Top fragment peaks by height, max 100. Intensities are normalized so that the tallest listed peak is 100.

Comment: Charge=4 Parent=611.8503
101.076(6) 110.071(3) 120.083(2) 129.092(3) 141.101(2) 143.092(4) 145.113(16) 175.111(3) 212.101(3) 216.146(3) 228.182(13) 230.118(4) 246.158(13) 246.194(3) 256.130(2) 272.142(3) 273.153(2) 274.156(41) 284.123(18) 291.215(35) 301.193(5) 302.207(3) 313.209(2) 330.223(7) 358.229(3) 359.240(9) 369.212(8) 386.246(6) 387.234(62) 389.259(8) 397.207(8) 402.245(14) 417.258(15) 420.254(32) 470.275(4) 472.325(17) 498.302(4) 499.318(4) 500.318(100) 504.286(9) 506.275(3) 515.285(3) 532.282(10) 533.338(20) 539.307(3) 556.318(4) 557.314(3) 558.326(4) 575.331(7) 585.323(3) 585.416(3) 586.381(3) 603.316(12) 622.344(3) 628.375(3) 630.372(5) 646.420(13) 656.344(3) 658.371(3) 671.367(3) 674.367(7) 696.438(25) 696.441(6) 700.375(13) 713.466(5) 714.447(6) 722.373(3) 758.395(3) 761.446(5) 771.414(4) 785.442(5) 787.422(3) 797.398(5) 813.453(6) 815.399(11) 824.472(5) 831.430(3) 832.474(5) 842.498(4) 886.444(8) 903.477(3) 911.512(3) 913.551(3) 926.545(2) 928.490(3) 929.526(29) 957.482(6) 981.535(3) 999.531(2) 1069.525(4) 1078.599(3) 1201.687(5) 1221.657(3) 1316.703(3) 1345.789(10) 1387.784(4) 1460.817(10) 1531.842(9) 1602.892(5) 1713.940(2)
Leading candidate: (itraq4)-EILITQAADSGK(itraq4)PADIIEK(itraq4) [confident]
PTMs: an iTRAQ 4-plex tag on the N-terminus, an iTRAQ 4-plex tag on K12 and an iTRAQ 4-plex tag on K19 | Calculated mass: 2443.3899 Da | Precursor error: -7.3 ppm | Protein: Elongation factor Ts (tsf, B5EQP9) | Residues: 203-221 | Protein's organism: Acidithiobacillus ferrooxidans | Neutral mass: 2443.372 Da
Annotation: 246.158 a1, 274.156 b1, 284.123 internal PAD, 291.215 y1, 330.223 internal GK(itraq4), 359.240 a2, 387.234 b2, 397.207 internal PADI, 402.245 y2-H2O, 417.258 internal SGK(itraq4), 420.254 y2, 472.325 a3, 500.318 b3, 532.282 internal DSGK(itraq4), 533.338 y3, 556.318 internal K(itraq4)PAD, 646.420 y4, 696.441 b5-H2O, 714.447 b5, 761.446 y5, 832.474 y6, 842.498 b6, 911.512 y7-H2O, 913.551 b7, 929.526 y7, 1345.789 y10, 1460.817 y11, 1531.842 y12, 1602.892 y13, 1713.940 y14-NH3

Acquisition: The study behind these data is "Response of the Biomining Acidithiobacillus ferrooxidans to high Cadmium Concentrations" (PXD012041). Sample: Acidithiobacillus ferrooxidans ATCC 53993. Experimental condition: strain: ATCC 53993; material: cells; itraq mix: control (114), adapted to 100 mM CdSO4 (115), 60 min shock in 75 mM CdSO4 (116). Cleavage enzyme: trypsin. Tandem mass spectra were obtained on TripleTOF 5600.